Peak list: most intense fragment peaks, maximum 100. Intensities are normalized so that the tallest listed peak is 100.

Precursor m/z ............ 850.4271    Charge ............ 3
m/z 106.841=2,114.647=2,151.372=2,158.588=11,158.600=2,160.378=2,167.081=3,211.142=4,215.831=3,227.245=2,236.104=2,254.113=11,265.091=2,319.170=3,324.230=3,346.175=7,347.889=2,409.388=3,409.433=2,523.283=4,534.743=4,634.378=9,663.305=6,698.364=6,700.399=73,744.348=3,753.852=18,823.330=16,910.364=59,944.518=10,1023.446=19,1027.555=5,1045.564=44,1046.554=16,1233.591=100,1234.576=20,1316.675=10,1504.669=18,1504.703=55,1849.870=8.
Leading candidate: KGVSASAVPFTPSSPLLSC[+57.0215]SQEGSR
Probability correct: 0.90
Chemical formula: C108H177N31O38S
Monoisotopic mass: 2548.2592 Da
Error: +0.1 ppm
Explained intensity: 76%
Source protein: ARF GTPase-activating protein GIT1 (GIT1, Q9Y2X7)
Protein positions: 558-582
Species: Homo sapiens
Order taken from the database: K1-V8, P9-F10, P12-S14, P15-L16, S20-E22, G23-R25
Fragment annotation: 211.142 [PL internal] | 319.170 [y3] | 324.230 [PLL internal] | 346.175 [PFT internal] | 523.283 [b11 2+] | 663.305 [y6] | 698.364 [b15-H2O 2+] | 700.399 [b8] | 744.348 [y14-NH3 2+] | 823.330 [y7] | 910.364 [y8] | 944.518 [b10] | 1023.446 [y9] | 1027.555 [b11-H2O] | 1045.564 [b11] | 1233.591 [y11] | 1316.675 [b14] | 1504.703 [y14] | 1849.870 [y17]

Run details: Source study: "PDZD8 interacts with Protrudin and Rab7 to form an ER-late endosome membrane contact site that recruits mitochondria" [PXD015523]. Sample source (organism): Homo sapiens. Sample conditions: strain: HCT116; material: cells; treatment: DSP crosslinking; extract: immunoprecipitation, on-bead tryptic digest. Proteolysis: trypsin. The instrument was Q Exactive Plus. Note that fragments of known charge are reported as if singly charged.